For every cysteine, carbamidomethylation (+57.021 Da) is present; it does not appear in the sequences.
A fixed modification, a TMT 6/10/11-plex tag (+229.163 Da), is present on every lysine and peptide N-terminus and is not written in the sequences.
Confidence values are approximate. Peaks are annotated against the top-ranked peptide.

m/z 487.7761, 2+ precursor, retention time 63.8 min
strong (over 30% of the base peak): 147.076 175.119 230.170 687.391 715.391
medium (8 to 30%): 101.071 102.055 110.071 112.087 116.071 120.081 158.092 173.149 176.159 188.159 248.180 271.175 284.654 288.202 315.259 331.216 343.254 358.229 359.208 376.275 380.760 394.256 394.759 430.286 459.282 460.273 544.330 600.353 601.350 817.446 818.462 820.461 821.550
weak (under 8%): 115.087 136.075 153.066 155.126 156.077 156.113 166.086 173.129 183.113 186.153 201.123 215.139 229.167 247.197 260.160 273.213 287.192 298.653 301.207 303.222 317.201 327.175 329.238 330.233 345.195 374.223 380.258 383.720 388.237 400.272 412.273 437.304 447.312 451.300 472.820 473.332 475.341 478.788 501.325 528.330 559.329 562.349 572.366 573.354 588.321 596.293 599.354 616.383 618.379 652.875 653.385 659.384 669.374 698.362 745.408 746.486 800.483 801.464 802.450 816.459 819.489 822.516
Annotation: 101.071: Imm-Q; 147.076: y1+; 230.170: intact tag; 260.160: y2+; 315.259: a1+; 343.254: b1+; 412.273: b2-H2O+; 430.286: b2+; 544.330: b3+; 573.354: a4+; 601.350: b4+; 698.362: b5-NH3+; 715.391: b5+
First choice: ISNGNIQ (98%)
Elemental formula: C38[13C]4H72N11[15N]O14 | Precursor error: -1.9 ppm | Cleavages seen: 6 of 6 | Neutral mass: 973.538 Da | Cleavage: one end was not made by the enzyme

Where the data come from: Material from Equus caballus was analysed. Sample details: material: saliva; mixed conditions: acute abdominal disease and healthy horses with pooled internal standard. Proteins were subjected to digestion with trypsin. These spectra were measured on Q Exactive Plus.